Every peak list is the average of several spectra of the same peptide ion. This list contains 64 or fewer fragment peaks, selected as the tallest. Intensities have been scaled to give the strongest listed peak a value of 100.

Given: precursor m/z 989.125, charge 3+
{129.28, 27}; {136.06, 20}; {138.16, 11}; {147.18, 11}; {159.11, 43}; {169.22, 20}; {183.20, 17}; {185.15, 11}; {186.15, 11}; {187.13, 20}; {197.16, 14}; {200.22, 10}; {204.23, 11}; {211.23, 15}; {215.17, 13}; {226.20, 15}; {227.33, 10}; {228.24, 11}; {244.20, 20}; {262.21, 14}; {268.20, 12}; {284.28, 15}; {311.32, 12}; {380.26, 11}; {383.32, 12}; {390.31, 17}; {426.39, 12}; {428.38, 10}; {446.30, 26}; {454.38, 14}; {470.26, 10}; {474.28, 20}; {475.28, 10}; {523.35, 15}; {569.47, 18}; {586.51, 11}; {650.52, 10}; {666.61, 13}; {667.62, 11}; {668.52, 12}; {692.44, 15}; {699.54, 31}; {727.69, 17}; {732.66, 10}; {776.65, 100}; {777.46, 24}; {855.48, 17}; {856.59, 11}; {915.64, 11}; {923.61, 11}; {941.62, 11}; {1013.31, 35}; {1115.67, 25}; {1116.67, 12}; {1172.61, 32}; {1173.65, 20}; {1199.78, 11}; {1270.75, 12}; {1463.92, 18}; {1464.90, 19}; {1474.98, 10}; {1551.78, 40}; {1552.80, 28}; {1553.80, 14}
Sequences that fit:
1) DVSWPLGWPVGGYPGPQGPYYC[Carbamidomethyl]AAGADK 90%
Modifications: carbamidomethylation on C22
Calculated mass: 2964.3541 Da
Explained intensity: 54%
Bonds covered: 11 of 27
From protein: Glutamine synthetase root isozyme 1 (GLN6, P38559)
Protein positions: 138-165
Protein's organism: Zea mays
Assignments: [(147.18, "y(1)"), (262.21, "y(2)"), (390.31, "y(4)"), (692.44, "y(7)"), (855.48, "y(8)"), (428.38, "y(8)++"), (1115.67, "y(10)"), (1172.61, "y(11)"), (699.54, "y(13)++"), (1551.78, "y(15)"), (776.65, "y(15)++"), (1013.31, "y(20)++"), (215.17, "b(2)"), (941.62, "b(8)"), (129.28, "y(1)-H2O"), (244.20, "y(2)-H2O"), (197.16, "b(2)-H2O"), (470.26, "b(4)-H2O"), (923.61, "b(8)-H2O"), (187.13, "a(2)"), (136.06, "immonium Y"), (159.11, "immonium W"), (856.59, "y(8) M+1"), (1116.67, "y(10) M+1"), (1173.65, "y(11) M+1"), (1552.80, "y(15) M+1")]

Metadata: This one is from Zea mays. Fragmentation was done with HCD. Fragment tolerance: 0.5 m/z.